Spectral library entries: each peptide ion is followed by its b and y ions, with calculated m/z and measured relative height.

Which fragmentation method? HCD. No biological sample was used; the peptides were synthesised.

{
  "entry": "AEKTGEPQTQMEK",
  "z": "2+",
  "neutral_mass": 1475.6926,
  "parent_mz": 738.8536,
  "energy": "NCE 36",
  "moz": [147.113, 201.087, 276.155, 329.182, 407.196, 430.230, 431.210, 487.251, 535.254, 616.294, 636.302, 638.814, 764.361, 861.413, 990.456, 1047.478, 1148.525, 1276.620],
  "i": [11, 9, 12, 7, 15, 16, 3, 3, 12, 12, 27, 12, 4, 100, 3, 34, 40, 3],
  "annotation": ["y1", "b2", "y2", "b3", "y3", "b4", "y7²⁺", "b5", "y4", "b6", "y5", "y11²⁺", "y6", "y7", "y8", "y9", "y10", "y11"]
}

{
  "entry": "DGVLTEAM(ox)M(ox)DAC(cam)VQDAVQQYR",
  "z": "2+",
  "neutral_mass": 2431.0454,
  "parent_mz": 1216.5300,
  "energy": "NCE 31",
  "moz": [175.119, 272.124, 338.182, 385.208, 466.241, 486.256, 594.299, 615.298, 669.317, 686.336, 693.368, 764.405, 833.371, 879.432, 1007.490, 1095.433, 1106.559, 1166.470, 1266.590, 1337.627, 1452.654, 1599.689, 1817.761],
  "i": [33, 64, 51, 12, 56, 10, 100, 7, 6, 12, 39, 73, 6, 52, 86, 6, 39, 7, 58, 42, 29, 12, 7],
  "annotation": ["y1", "b3", "y2", "b4", "y3", "b5", "y4", "b6", "y11²⁺", "b7", "y5", "y6", "b8", "y7", "y8", "b10", "y9", "b11", "y10", "y11", "y12", "y13", "y15"]
}

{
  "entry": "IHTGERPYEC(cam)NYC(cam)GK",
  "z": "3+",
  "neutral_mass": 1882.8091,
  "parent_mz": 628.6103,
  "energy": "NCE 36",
  "moz": [147.113, 204.134, 251.150, 352.198, 364.165, 527.228, 622.280, 673.784, 766.816, 801.302, 817.340, 885.870, 1190.460, 1243.552],
  "i": [22, 54, 100, 5, 52, 15, 6, 6, 33, 8, 56, 8, 11, 11],
  "annotation": ["y1", "y2", "b2", "b3", "y3", "y4", "b10²⁺", "y10²⁺", "y12²⁺", "y6", "y13²⁺", "y14²⁺", "y9", "b10"]
}

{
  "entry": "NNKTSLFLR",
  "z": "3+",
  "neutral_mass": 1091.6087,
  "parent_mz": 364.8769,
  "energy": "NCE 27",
  "moz": [175.119, 218.139, 229.093, 274.681, 288.203, 357.188, 432.769, 435.271, 458.236, 489.790, 545.268, 548.355, 635.388, 658.352, 736.435],
  "i": [21, 12, 3, 1, 47, 2, 3, 100, 2, 3, 8, 11, 10, 2, 10],
  "annotation": ["y1", "y3²⁺", "b2", "y4²⁺", "y2", "b3", "y7²⁺", "y3", "b4", "y8²⁺", "b5", "y4", "y5", "b6", "y6"]
}

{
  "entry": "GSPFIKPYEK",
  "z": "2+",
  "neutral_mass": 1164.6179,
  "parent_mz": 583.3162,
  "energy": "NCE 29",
  "moz": [145.061, 147.113, 242.114, 276.155, 389.182, 439.219, 462.763, 502.266, 511.289, 536.271, 554.805, 664.366, 777.451, 924.519, 1019.520, 1021.572],
  "i": [3, 6, 1, 2, 4, 1, 4, 6, 100, 17, 4, 13, 15, 11, 2, 7],
  "annotation": ["b2", "y1", "b3", "y2", "b4", "y3", "y7²⁺", "b5", "y8²⁺", "y4", "y9²⁺", "y5", "y6", "y7", "b9", "y8"]
}

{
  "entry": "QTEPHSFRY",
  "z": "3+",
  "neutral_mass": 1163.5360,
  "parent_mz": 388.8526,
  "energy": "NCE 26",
  "moz": [182.081, 230.114, 338.182, 355.174, 403.701, 468.222, 485.251, 492.238, 518.746, 572.283, 709.342, 806.394],
  "i": [2, 1, 2, 34, 100, 7, 8, 2, 9, 50, 11, 7],
  "annotation": ["y1", "b2", "y2", "y5²⁺", "y6²⁺", "y7²⁺", "y3", "b8²⁺", "y8²⁺", "y4", "y5", "y6"]
}

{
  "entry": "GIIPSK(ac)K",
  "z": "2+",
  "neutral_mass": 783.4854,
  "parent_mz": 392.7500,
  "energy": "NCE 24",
  "moz": [147.113, 171.113, 251.155, 284.197, 307.697, 317.218, 404.250, 501.303, 614.387],
  "i": [2, 17, 12, 8, 13, 5, 5, 100, 16],
  "annotation": ["y1", "b2", "y4²⁺", "b3", "y5²⁺", "y2", "y3", "y4", "y5"]
}

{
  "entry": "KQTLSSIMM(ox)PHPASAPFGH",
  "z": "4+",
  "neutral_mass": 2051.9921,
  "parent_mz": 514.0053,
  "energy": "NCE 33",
  "moz": [156.077, 213.098, 229.113, 257.161, 279.666, 358.208, 360.167, 392.193, 432.527, 445.244, 457.219, 460.722, 471.293, 499.232, 509.249, 528.257, 558.325, 582.766, 615.289, 645.357, 648.287, 684.344, 686.326, 704.829, 748.345, 758.441, 783.378, 889.481, 920.437, 1017.490],
  "i": [100, 22, 7, 5, 1, 11, 6, 8, 2, 2, 28, 13, 10, 1, 21, 4, 5, 10, 6, 23, 28, 2, 4, 3, 3, 7, 36, 2, 2, 7],
  "annotation": ["y1", "y2", "y4²⁺", "b2", "b5²⁺", "b3", "y3", "y8²⁺", "y12³⁺", "b8²⁺", "y4", "y9²⁺", "b4", "y14³⁺", "y10²⁺", "y5", "b5", "y11²⁺", "y6", "b6", "y12²⁺", "b12²⁺", "y7", "y13²⁺", "y14²⁺", "b7", "y8", "b8", "y9", "y10"]
}

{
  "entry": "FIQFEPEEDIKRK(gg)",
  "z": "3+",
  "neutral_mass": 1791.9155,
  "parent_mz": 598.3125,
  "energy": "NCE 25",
  "moz": [261.160, 329.722, 389.218, 417.257, 451.756, 536.287, 545.352, 564.804, 629.325, 658.436, 665.329, 702.859, 766.891, 773.463, 823.431, 902.505, 1128.601, 1257.643],
  "i": [22, 3, 11, 2, 2, 2, 1, 42, 16, 1, 1, 56, 100, 1, 5, 1, 7, 1],
  "annotation": ["b2", "y4²⁺", "b3", "y2", "y6²⁺", "b4", "y3", "y8²⁺", "y9²⁺", "y4", "b5", "y10²⁺", "y11²⁺", "y5", "y12²⁺", "y6", "y8", "y9"]
}

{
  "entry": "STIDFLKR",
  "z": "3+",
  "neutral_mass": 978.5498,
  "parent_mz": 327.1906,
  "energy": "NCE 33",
  "moz": [175.119, 189.087, 282.187, 303.214, 339.700, 396.242, 416.298, 563.366, 678.393],
  "i": [44, 4, 20, 33, 17, 6, 37, 58, 100],
  "annotation": ["y1", "b2", "y4²⁺", "y2", "y5²⁺", "y6²⁺", "y3", "y4", "y5"]
}

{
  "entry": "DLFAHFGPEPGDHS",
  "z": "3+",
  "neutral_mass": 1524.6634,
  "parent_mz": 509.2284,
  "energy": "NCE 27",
  "moz": [106.050, 229.118, 243.109, 256.609, 369.656, 376.187, 415.157, 507.738, 512.210, 540.231, 575.749, 584.283, 641.253, 649.283, 710.818, 731.351, 738.305, 788.373, 795.327, 942.395, 1014.468],
  "i": [7, 30, 6, 18, 4, 3, 3, 2, 52, 23, 23, 2, 2, 100, 1, 2, 5, 9, 11, 9, 4],
  "annotation": ["y1", "b2", "y2", "y5²⁺", "y7²⁺", "b3", "y4", "b9²⁺", "y5", "y10²⁺", "y11²⁺", "b5", "y6", "y12²⁺", "b13²⁺", "b6", "y7", "b7", "y8", "y9", "b9"]
}

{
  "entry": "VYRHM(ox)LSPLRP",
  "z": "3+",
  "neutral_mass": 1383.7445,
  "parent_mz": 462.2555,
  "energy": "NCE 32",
  "moz": [116.071, 241.658, 263.139, 272.172, 278.653, 285.174, 352.171, 385.256, 408.713, 419.240, 452.229, 482.309, 483.763, 556.299, 557.297, 561.814, 569.341, 635.348, 643.345, 682.425, 703.334, 829.460],
  "i": [9, 18, 2, 4, 15, 3, 45, 15, 12, 13, 14, 100, 6, 33, 9, 21, 62, 3, 60, 23, 7, 2],
  "annotation": ["y1", "y4²⁺", "b2", "y2", "b4²⁺", "y5²⁺", "b5²⁺", "y3", "b6²⁺", "b3", "b7²⁺", "y4", "y8²⁺", "b4", "b9²⁺", "y9²⁺", "y5", "b10²⁺", "y10²⁺", "y6", "b5", "y7"]
}

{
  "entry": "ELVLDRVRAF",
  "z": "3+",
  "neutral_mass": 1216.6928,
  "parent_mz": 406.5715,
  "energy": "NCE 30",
  "moz": [166.086, 237.123, 243.134, 324.701, 382.214, 393.224, 438.756, 488.290, 492.293, 544.832],
  "i": [14, 37, 1, 16, 21, 1, 100, 85, 2, 8],
  "annotation": ["y1", "y2", "b2", "y5²⁺", "y6²⁺", "y3", "y7²⁺", "y8²⁺", "y4", "y9²⁺"]
}

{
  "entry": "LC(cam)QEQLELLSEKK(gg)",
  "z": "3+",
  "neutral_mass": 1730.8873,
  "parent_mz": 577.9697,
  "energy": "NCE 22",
  "moz": [261.156, 274.122, 303.166, 359.708, 389.251, 402.181, 416.250, 480.772, 518.293, 531.223, 537.314, 605.325, 659.282, 665.864, 718.409, 729.894, 772.366, 809.909, 831.493, 901.408, 960.536, 1014.492],
  "i": [7, 14, 3, 13, 6, 4, 11, 4, 16, 5, 2, 100, 27, 3, 57, 23, 18, 23, 30, 61, 8, 35],
  "annotation": ["y1", "b2", "y4²⁺", "y5²⁺", "y2", "b3", "y6²⁺", "y7²⁺", "y3", "b4", "y8²⁺", "y4", "b5", "y10²⁺", "y5", "y11²⁺", "b6", "y12²⁺", "y6", "b7", "y7", "b8"]
}